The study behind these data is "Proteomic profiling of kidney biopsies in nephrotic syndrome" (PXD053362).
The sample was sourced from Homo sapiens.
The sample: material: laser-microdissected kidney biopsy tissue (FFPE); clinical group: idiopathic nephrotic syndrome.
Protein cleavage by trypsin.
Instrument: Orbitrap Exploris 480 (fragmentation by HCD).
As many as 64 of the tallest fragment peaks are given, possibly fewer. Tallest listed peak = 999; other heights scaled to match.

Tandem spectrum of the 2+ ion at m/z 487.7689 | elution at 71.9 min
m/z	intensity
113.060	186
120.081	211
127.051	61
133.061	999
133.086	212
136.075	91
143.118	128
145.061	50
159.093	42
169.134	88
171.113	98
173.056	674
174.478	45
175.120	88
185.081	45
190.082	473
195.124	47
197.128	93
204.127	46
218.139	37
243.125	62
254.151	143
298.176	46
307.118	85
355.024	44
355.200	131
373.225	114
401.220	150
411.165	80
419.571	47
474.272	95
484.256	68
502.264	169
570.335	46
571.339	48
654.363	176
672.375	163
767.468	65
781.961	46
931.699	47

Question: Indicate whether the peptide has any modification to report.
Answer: No modifications to list.

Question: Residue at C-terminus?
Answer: N, asparagine.

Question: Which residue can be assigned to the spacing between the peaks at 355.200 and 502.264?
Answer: The interval measures 147.064 and matches phenylalanine (F), residue mass 147.068.

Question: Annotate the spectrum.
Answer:
m/z 133.061: y1 +N
m/z 190.082: y2 +G
m/z 298.176: b3 +TPV
m/z 355.200: b4 +G
m/z 502.264: b5 +F
m/z 672.375: b7 +IG
m/z 173.056: y2-NH3
m/z 484.256: b5-H2O
m/z 654.363: b7-H2O
m/z 171.113: a2
m/z 474.272: a5
m/z 169.134: internal PV-CO
m/z 197.128: internal PV
m/z 254.151: internal PVG
m/z 401.220: internal PVGF
m/z 120.081: imm. F

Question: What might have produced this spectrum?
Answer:
* TPVGFIGLGN, almost certain